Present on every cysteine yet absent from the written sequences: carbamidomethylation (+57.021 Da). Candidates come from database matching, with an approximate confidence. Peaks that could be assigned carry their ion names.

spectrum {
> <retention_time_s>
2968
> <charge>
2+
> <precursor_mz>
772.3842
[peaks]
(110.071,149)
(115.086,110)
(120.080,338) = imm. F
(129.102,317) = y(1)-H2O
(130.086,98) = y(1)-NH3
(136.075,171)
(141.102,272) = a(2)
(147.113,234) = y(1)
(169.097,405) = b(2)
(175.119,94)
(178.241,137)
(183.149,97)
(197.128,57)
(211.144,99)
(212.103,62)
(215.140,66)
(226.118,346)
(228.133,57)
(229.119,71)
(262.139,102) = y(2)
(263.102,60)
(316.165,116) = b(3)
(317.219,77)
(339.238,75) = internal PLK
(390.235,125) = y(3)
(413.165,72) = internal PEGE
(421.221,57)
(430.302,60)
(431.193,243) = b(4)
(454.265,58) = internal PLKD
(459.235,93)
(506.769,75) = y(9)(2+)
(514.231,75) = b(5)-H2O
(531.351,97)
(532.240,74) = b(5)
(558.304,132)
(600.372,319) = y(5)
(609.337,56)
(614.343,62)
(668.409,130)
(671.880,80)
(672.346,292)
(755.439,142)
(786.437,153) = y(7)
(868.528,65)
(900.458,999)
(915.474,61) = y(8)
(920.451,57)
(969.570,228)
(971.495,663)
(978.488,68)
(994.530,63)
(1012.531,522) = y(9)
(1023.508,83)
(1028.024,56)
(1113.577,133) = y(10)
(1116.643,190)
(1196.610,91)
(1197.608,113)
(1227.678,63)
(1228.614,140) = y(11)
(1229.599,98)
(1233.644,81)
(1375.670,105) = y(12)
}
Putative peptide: PAFDTPEGEPLKDK - confident, 99%
Chemical formula: C69H106N16O24 | Mass error: -1.8 ppm | Explained intensity: 42% | Cleavage: one end was not made by the enzyme

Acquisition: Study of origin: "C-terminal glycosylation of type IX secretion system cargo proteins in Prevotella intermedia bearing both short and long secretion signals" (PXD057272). The biological source of the sample is Prevotella intermedia ATCC 25611 = DSM 20706. Sample conditions: strain: ATCC 25611; medium: brain-heart infusion and tryptic soy broth with hemin, vitamin K and cysteine; time: 24 h growth. enzyme=trypsin. Instrument: Orbitrap Fusion Lumos.